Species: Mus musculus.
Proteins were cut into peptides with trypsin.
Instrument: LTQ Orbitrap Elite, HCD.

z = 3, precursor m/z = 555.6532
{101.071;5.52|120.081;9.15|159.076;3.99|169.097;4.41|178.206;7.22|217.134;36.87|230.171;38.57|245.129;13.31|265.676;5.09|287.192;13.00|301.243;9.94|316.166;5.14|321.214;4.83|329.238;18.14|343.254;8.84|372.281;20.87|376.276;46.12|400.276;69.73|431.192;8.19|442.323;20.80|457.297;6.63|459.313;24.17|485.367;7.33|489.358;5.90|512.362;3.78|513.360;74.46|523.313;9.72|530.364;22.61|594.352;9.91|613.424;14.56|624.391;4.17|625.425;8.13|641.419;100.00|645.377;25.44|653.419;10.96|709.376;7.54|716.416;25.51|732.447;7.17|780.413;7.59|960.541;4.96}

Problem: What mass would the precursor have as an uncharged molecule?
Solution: Neutral mass = 3 × (m/z − 1.00728) = 1663.938 Da.

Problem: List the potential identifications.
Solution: [TMT6plex]-GLLQQSNTMSK[TMT6plex]
ID confidence: 99%

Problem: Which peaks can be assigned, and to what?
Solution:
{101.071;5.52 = Q immonium|120.081;9.15 = unknown|159.076;3.99 = unknown|169.097;4.41 = unknown|178.206;7.22 = unknown|217.134;36.87 = unknown|230.171;38.57 = cleaved tag|245.129;13.31 = unknown|265.676;5.09 = unknown|287.192;13.00 = b1|301.243;9.94 = unknown|316.166;5.14 = unknown|321.214;4.83 = unknown|329.238;18.14 = unknown|343.254;8.84 = unknown|372.281;20.87 = a2|376.276;46.12 = y1|400.276;69.73 = b2|431.192;8.19 = int(QSNT)|442.323;20.80 = unknown|457.297;6.63 = unknown|459.313;24.17 = unknown|485.367;7.33 = a3|489.358;5.90 = unknown|512.362;3.78 = unknown|513.360;74.46 = b3|523.313;9.72 = unknown|530.364;22.61 = unknown|594.352;9.91 = y3|613.424;14.56 = a4|624.391;4.17 = b4-NH3|625.425;8.13 = unknown|641.419;100.00 = b4|645.377;25.44 = unknown|653.419;10.96 = unknown|709.376;7.54 = unknown|716.416;25.51 = unknown|732.447;7.17 = unknown|780.413;7.59 = unknown|960.541;4.96 = unknown}

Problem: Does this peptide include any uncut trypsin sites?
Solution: Missed cleavages: none.

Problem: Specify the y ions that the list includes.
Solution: y1 and y3.

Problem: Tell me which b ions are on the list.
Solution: b1, b2, b3 and b4.